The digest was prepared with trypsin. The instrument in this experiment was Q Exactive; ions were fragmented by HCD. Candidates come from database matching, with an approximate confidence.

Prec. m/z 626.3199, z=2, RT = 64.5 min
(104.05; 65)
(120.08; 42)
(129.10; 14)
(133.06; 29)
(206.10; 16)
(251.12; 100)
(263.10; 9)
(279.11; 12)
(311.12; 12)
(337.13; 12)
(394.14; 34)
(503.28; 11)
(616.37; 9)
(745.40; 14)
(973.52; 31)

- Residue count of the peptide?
  Peptide length = 10 residues.

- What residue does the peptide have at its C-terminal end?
  K = lysine.

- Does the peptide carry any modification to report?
  The answer is no.

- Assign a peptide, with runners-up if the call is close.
  #1 MFDLEIDLQK	99%

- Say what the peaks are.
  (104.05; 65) [imm(M)]
(120.08; 42) [imm(F)]
(129.10; 14) [y1-H2O]
(133.06; 29) [?]
(206.10; 16) [?]
(251.12; 100) [a2]
(263.10; 9) [int FD]
(279.11; 12) [b2]
(311.12; 12) [?]
(337.13; 12) [?]
(394.14; 34) [b3]
(503.28; 11) [y4]
(616.37; 9) [y5]
(745.40; 14) [y6]
(973.52; 31) [y8]

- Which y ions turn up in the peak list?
  y4, y5, y6 and y8.

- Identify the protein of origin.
  Uncharacterized protein JIP4 (JIP4, Q03361), residues 476 to 485.